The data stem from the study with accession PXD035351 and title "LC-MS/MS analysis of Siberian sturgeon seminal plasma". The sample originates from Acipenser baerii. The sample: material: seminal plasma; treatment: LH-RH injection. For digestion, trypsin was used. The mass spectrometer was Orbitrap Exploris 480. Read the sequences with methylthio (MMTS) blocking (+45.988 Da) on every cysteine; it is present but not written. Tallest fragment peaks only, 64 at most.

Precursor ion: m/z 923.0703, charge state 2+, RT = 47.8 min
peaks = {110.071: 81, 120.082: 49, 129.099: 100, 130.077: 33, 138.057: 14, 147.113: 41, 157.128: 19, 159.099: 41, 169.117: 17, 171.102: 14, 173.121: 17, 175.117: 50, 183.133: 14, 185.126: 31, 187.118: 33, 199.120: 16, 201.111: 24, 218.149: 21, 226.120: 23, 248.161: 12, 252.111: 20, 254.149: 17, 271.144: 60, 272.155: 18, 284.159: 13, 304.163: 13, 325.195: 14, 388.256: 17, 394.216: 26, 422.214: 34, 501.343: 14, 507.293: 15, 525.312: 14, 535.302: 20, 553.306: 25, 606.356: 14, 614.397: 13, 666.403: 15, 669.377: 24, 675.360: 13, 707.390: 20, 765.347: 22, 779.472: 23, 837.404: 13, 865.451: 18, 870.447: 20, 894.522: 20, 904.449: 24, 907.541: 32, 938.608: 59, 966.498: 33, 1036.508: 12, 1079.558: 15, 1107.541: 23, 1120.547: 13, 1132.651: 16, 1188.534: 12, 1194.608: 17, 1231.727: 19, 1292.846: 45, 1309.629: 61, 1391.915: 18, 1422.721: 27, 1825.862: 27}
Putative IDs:
- SKTHVLLQPQVILGIAK | near certain
Mass error: +0.7 ppm
Intensity explained: 28%
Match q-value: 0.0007
Precursor neutral mass: 1844.126 Da
Assigned peaks:
Imm-H 110.071
y9 938.608
y12 1292.846
y1 147.113
b8 907.541
b5 553.306
b7 779.472
y2 218.149
b5-H2O 535.302
b11 1231.727
y13 1391.915
y4 388.256
b10 1132.651
b6 666.403
y5 501.343
y10-NH3++ 525.312